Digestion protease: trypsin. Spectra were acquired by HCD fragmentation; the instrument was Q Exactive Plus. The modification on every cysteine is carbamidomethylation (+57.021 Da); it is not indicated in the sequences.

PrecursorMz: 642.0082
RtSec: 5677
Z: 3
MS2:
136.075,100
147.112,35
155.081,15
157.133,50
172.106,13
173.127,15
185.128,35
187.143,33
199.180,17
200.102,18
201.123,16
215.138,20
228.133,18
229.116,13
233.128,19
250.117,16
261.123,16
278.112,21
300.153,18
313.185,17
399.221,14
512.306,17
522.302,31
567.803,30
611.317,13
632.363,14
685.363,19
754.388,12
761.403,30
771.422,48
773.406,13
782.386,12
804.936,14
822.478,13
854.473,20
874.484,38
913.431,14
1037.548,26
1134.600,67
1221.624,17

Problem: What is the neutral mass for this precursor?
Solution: 1923.003 Da, calculated as (m/z − 1.00728) × 3.

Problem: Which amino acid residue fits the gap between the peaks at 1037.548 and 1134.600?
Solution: Gap of 97.052 observed, consistent with residue mass 97.053 for proline (P).

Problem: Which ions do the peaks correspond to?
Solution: 147.11 y1+ +K, 632.36 y5+, 761.40 y6+ +E, 874.48 y7+ +L, 1037.55 y8+ +Y, 1134.60 y9+ +P, 567.80 y9++, 1221.62 y10+ +S, 611.32 y10++, 200.10 b2+ +QA, 313.19 b3+ +L, 522.30 b5-H2O+, 685.36 b6-H2O+, 172.11 a2+, 157.13 int(AL-CO), 185.13 int(AL), 228.13 int(IN), 233.13 int(PY-CO), 250.12 int(NY-CO), 261.12 int(PY), 278.11 int(NY), 136.08 immonium Y

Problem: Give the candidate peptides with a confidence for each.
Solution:
- QALINYSPYLEDQ(deam)IKK [0.90]

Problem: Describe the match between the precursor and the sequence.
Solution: The error is +2.0 ppm relative to the theoretical m/z of 642.0069.